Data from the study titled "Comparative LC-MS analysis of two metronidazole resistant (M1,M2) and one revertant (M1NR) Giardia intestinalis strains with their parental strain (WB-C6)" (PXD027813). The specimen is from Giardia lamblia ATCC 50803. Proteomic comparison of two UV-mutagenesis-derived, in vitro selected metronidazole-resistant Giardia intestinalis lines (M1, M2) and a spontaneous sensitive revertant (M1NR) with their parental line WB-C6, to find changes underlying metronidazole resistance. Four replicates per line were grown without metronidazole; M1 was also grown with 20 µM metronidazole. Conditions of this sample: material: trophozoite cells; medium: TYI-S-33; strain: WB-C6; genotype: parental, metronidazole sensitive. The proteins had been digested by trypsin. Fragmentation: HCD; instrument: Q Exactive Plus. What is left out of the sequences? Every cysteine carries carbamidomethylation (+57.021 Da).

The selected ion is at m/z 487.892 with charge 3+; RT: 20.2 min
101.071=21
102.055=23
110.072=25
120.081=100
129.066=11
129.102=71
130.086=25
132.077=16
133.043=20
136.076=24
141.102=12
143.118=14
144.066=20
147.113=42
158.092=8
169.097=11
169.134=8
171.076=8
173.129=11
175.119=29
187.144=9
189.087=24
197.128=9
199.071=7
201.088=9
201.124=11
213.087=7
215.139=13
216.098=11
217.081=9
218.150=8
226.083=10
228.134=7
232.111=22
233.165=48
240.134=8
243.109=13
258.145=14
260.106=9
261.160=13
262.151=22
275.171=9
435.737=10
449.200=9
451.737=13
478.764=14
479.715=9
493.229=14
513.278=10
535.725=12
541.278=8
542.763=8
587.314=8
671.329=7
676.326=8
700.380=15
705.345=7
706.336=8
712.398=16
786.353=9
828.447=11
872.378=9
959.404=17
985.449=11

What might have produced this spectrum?
FLNQSTDDHEQK, 99%

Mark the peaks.
* 120.081 = Imm-F
* 129.102 = y1-H2O
* 233.165 = a2
* 147.113 = y1
* 110.072 = Imm-H
* 130.086 = y1-NH3
* 102.055 = Imm-E
* 101.071 = Imm-Q
* 959.404 = y8
* 258.145 = y2-NH3
* 261.160 = b2
* 535.725 = y9-NH3^2
* 275.171 = y2
* 872.378 = y7
* 541.278 = y4

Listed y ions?
y1, y2, y4, y7 and y8.